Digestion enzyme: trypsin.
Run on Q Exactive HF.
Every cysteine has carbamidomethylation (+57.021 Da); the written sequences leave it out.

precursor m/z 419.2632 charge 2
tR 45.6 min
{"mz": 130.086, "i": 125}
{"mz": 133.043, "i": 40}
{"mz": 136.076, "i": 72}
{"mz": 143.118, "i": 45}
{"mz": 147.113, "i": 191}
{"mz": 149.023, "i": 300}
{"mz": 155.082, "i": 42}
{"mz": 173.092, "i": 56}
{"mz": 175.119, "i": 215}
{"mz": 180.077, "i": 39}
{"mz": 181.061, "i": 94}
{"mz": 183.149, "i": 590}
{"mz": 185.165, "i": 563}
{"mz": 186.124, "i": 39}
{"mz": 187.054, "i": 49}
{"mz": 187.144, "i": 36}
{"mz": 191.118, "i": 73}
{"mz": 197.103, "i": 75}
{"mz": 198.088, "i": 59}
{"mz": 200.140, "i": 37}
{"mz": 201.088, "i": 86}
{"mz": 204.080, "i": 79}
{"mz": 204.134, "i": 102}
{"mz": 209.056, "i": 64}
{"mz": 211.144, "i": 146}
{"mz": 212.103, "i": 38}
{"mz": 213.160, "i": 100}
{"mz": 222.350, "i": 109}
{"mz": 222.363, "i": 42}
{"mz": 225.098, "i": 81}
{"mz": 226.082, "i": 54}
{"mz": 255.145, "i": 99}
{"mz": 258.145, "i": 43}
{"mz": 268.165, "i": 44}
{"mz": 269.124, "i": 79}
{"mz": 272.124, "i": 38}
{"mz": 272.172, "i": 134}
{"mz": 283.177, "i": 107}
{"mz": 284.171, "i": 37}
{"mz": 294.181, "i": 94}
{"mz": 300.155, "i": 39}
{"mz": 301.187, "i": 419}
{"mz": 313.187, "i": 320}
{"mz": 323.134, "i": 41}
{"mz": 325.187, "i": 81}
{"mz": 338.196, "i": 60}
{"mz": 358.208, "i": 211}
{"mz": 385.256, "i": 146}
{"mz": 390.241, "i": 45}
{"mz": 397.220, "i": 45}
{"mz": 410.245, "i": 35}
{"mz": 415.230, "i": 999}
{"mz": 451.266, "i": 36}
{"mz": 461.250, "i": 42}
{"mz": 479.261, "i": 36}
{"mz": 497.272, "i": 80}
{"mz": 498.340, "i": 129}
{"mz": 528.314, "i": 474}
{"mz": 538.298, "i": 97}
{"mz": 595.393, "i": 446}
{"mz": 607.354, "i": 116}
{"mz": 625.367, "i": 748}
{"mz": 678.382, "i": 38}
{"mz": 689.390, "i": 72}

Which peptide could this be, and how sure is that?
VLPIGGPGK
Reliability: very high

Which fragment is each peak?
130.09 (y_1-NH3), 147.11 (y_1), 155.08 (internal GP), 183.15 (internal LP-CO), 185.17 (a_2), 186.12 (y_2-H2O), 204.13 (y_2), 211.14 (internal LP), 212.10 (internal GGP), 213.16 (b_2), 268.17 (internal PIG), 269.12 (internal GGPG), 283.18 (y_3-H2O), 301.19 (y_3), 313.19 (y_7^2), 325.19 (internal PIGG), 358.21 (y_4), 415.23 (y_5), 479.26 (internal PIGGPG), 528.31 (y_6), 625.37 (y_7)

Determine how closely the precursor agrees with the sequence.
The expected m/z is 419.2633, making the error -0.2 ppm.

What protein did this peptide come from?
Divinyl chlorophyllide a 8-vinyl-reductase, chloroplastic (KK1_017422, A0A151T778), residues 294 to 302.

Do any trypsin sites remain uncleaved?
Zero.